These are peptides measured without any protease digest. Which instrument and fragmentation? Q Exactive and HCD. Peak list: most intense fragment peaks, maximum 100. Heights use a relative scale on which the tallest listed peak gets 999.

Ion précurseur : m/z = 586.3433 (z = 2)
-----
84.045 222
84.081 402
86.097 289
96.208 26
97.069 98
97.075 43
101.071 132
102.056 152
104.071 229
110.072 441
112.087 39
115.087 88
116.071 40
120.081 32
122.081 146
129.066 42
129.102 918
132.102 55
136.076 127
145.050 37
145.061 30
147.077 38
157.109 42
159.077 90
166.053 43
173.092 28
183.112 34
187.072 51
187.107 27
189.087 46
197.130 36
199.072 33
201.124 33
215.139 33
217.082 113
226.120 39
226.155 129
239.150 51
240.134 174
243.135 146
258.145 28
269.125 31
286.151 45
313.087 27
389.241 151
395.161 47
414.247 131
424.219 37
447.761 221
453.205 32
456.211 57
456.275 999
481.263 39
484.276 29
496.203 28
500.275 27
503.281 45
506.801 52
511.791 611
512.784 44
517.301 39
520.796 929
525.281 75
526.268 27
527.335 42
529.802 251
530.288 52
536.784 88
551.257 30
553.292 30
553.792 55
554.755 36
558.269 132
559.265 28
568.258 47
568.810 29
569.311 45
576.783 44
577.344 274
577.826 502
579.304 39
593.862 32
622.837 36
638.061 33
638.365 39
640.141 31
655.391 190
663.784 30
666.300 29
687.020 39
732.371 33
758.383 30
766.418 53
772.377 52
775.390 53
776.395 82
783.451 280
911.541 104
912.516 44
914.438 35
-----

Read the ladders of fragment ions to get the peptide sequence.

Precursor neutral mass is 1170.672 Da (m/z 586.3433, charge state 2+).

Reading the y ions from the C-terminus, with water plus a proton (19.018) as the start:
y1 132.102: +113.084 = L/I
y3 389.241: +257.139 = a mass that would fit E + K, or R + T
y4 517.301: +128.060 = Q
MH+ exceeds the last y ion by 654.38, corresponding to unidentified residues

From a start of one proton (1.007), the b ions read from the N-terminal end:
b2 286.151: +285.144 = a mass that would fit E + R, or V + W
b3 414.247: +128.096 = K
b4 527.335: +113.088 = L/I
b5 655.391: +128.056 = Q
b6 783.451: +128.060 = Q
b7 911.541: +128.090 = K
From the last b ion up to MH+ less water: 242.13 = a mass that would fit E + L/I, or K + N

Between the cleavages of b 911.541 and y 132.102, by the precursor mass: 129.04 = E

These steps get as far as [gap 285.144]KLQQKEL, leaving the gaps open. L is written for L/I.

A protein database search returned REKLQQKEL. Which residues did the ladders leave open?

RE accounts for the 285.144 gap (calc. 285.144).
Calculated mass 1170.672 Da; observed 1170.672 Da.

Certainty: secure, 99%
Peaks accounted for:
84.045 → E-H2O immonium
84.081 → K-NH3 immonium
86.097 → L/I immonium
101.071 → Q immonium
102.056 → E immonium
112.087 → R-NH3 immonium
132.102 → y1
240.134 → int EK-H2O
243.135 → y2-H2O
258.145 → int EK
269.125 → b2-NH3
286.151 → b2
389.241 → y3
414.247 → b3
447.761 → b7-NH3++
456.275 → b7++
500.275 → y4-NH3
511.791 → b8-H2O++
517.301 → y4
520.796 → b8++
527.335 → b4
577.344 → precursor-H2O++
577.826 → precursor-NH3++
638.365 → b5-NH3
655.391 → b5
766.418 → b6-NH3
783.451 → b6
911.541 → b7